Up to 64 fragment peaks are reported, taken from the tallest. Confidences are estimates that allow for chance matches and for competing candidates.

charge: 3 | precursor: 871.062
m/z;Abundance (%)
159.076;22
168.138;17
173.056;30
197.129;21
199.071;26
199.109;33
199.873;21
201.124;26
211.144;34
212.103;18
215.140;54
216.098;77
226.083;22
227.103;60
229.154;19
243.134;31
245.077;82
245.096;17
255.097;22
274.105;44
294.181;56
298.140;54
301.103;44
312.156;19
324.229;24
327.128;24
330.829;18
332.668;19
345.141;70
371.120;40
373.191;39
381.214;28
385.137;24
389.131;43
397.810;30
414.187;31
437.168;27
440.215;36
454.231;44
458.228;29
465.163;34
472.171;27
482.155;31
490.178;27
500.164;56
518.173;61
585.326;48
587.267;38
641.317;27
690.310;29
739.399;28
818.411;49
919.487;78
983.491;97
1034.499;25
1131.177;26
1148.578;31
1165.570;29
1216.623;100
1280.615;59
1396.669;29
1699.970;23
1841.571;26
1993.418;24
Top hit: DGTDEISQELENPEAPM[+15.9949]KTESKF, probability 90%
Mods: oxidation on M17
Explained intensity: 44%
Bonds covered: 9 of 22
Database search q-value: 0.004
From protein: Large ribosomal subunit protein bL28m (mrpl-28, O76606)
Location: 267-289
Organism: Caenorhabditis elegans
Peak identities:
173.056: b2
274.105: b3
294.181: y2
298.140: internal-PEA
327.128: internal-SQE-H2O
345.141: internal-SQE
371.120: b4-H2O
373.191: internal-PM[+15.9949]K
381.214: y3
389.131: b4
454.231: internal-LENP
458.228: internal-EISQ
490.178: a5
500.164: b5-H2O
518.173: b5
690.310: internal-PM[+15.9949]KTES
739.399: y6
919.487: y8-CH4SO
983.491: y8
1216.623: y11-CH4SO
1280.615: y11

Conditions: Biological source: Caenorhabditis elegans. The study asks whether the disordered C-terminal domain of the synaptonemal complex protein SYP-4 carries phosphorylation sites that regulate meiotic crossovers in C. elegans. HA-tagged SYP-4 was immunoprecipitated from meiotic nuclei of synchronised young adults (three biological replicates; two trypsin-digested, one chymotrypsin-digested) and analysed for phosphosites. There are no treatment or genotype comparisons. Sample conditions: strain: syp-4::ha(ie29); gfp::cosa-1(meIs8); genotype: HA-tagged SYP-4, GFP-tagged COSA-1; material: meiotic nuclei from germline; time: young adult (48 hours after L1); medium: peptone-enriched nematode growth medium with E. coli OP50; treatment: bait: anti-HA antibody (SYP-4::HA); extract: anti-HA immunoprecipitation, in-gel digestion. Enzyme used for proteolysis: chymotrypsin.